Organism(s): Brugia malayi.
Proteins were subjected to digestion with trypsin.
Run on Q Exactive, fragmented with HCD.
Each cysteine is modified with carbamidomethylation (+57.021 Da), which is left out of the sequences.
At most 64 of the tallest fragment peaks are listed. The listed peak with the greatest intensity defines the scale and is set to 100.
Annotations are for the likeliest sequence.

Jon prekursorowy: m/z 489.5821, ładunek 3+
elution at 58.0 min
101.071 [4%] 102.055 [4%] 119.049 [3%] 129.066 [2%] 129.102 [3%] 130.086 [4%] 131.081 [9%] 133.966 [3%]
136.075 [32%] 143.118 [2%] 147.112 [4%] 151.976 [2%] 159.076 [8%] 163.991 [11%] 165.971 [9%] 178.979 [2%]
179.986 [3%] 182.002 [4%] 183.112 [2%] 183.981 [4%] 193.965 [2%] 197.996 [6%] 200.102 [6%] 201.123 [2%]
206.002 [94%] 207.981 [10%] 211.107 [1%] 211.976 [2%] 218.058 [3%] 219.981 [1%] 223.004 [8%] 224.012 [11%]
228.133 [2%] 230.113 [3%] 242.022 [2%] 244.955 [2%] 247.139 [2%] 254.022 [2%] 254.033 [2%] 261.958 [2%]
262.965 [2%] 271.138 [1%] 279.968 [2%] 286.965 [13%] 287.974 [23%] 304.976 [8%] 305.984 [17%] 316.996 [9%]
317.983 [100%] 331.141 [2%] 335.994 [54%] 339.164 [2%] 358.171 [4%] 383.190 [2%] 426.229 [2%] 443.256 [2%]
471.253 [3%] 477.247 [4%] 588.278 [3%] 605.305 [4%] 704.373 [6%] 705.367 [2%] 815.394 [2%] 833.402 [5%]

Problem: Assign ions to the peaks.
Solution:
147.112 → y1
477.247 → y4
605.305 → y5
704.373 → y6
159.076 → b2
230.113 → b3
358.171 → b4
471.253 → b5
129.102 → y1-H2O
130.086 → y1-NH3
588.278 → y5-NH3
131.081 → a2
443.256 → a5
101.071 → imm Q
102.055 → imm E
136.075 → imm Y

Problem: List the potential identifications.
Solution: {"SAAQLYEVQCGIK": 0.99}

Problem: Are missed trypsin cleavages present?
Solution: No, none.

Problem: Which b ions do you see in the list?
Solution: b2, b3, b4 and b5.

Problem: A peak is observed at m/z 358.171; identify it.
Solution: The peak at m/z 358.171 is the ion b4, which here means the first 4 residues (SAAQ), charge 1+.